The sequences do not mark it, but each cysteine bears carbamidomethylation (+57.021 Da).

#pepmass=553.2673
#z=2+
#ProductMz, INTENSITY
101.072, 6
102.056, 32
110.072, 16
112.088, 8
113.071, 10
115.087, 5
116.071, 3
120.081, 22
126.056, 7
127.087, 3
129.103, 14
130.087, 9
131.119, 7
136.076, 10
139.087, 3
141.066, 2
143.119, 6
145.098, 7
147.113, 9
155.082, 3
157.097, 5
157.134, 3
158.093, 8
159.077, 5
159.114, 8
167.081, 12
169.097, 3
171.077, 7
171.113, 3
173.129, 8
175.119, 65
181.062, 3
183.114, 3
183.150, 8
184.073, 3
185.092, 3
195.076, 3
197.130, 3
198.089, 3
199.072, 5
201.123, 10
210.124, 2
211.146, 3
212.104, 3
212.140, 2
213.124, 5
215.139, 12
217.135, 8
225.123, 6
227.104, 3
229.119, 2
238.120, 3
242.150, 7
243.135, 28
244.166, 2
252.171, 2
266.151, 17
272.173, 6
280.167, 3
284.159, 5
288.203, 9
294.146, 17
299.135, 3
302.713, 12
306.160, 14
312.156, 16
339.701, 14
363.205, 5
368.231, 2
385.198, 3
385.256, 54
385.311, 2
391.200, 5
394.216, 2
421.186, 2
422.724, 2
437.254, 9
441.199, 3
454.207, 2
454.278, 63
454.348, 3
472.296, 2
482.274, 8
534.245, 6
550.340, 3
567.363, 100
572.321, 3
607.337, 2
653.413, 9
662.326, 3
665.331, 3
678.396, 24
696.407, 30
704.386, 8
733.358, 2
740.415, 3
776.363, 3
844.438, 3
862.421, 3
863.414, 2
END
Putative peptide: [Gln->pyro-Glu]-QSLELS[Phospho]PIR (confident, 99%)
Chemical formula: C45H77N12O18P
Theoretical neutral mass: 1104.5216 Da
Matched intensity: 56%
Cleavages seen: 6 of 8
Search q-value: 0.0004
Organism: Neurospora crassa
Order not fixed by the main ion series: Q1-S2, L5-S6
Peaks accounted for:
175.12: y1
288.20: y2
385.26: y3
199.07: b2
312.16: b3
441.20: b4
158.09: y1-NH3
368.23: y3-NH3
454.28: y4-H3PO4
534.25: y4-H2O
567.36: y5-H3PO4
696.41: y6-H3PO4
776.36: y6-H2O
181.06: b2-H2O
294.15: b3-H2O
171.08: a2
284.16: a3
173.13: int. SL-CO
183.11: int. SL-H2O
183.15: int. PI-CO
201.12: int. SL
211.15: int. PI
215.14: int. LE-CO
225.12: int. LE-H2O
243.14: int. LE
101.07: Q immonium
102.06: E immonium
112.09: R-NH3 immonium

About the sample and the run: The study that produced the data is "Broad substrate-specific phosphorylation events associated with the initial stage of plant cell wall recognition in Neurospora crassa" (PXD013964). The sample material stems from Neurospora crassa. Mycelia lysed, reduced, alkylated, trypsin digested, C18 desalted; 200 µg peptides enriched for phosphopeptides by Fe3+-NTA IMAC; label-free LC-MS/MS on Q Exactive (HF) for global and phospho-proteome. Conditions of this sample: strain: FGSC 2489; genotype: wild type; medium: Vogel's salts, pre-grown on 2% sucrose; treatment: glucomannodextrins; dose: 2 mM; time: 2 minute; extract: IMAC phosphopeptide enrichment. The proteins were cleaved with trypsin.